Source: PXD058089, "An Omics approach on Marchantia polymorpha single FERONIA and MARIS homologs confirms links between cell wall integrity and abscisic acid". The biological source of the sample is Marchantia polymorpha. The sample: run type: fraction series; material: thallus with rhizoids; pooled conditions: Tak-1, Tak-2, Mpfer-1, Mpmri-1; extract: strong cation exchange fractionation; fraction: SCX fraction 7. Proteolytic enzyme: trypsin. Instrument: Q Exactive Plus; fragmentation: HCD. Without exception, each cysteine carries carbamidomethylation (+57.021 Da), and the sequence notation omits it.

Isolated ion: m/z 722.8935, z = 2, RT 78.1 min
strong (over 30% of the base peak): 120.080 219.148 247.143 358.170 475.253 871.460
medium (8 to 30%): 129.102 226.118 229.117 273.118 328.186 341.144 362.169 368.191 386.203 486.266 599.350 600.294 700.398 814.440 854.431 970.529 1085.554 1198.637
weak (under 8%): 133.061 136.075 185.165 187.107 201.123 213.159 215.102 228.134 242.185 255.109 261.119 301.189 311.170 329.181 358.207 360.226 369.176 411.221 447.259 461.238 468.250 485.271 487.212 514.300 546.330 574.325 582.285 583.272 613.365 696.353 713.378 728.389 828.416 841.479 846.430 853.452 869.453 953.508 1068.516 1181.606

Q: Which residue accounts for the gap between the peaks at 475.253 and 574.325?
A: The peaks are 99.072 apart, matching valine (V) with residue mass 99.068.

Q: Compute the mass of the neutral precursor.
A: Subtract 1.00728 from the m/z and multiply the result by 2: 1443.772 Da.

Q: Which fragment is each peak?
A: {"133.061": "y1 +N", "261.119": "y2 +Q", "358.170": "y3 +P", "486.266": "y4 +K", "599.350": "y5 +L", "700.398": "y6 +T", "814.440": "y7 +N", "871.460": "y8 +G", "970.529": "y9 +V", "1085.554": "y10 +D", "1198.637": "y11 +I", "247.143": "b2 +FV", "360.226": "b3 +I", "475.253": "b4 +D", "574.325": "b5 +V", "846.430": "b8 +GNT", "341.144": "y3-NH3", "853.452": "y8-H2O", "854.431": "y8-NH3", "953.508": "y9-NH3", "1181.606": "y11-NH3", "828.416": "b8-H2O", "219.148": "a2", "447.259": "a4", "546.330": "a5", "185.165": "int VI-CO", "187.107": "int DV-CO", "201.123": "int ID-CO", "213.159": "int VI", "215.102": "int DV", "226.118": "int PQ", "229.117": "int ID", "242.185": "int LK", "255.109": "int GNT-H2O", "273.118": "int GNT", "311.170": "int NTL-H2O", "328.186": "int VID", "329.181": "int NTL", "386.203": "int GNTL", "120.080": "imm(F)"}

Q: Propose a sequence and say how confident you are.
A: FVIDVGNTLKPQN [0.99]

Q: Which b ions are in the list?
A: b2, b3, b4, b5 and b8.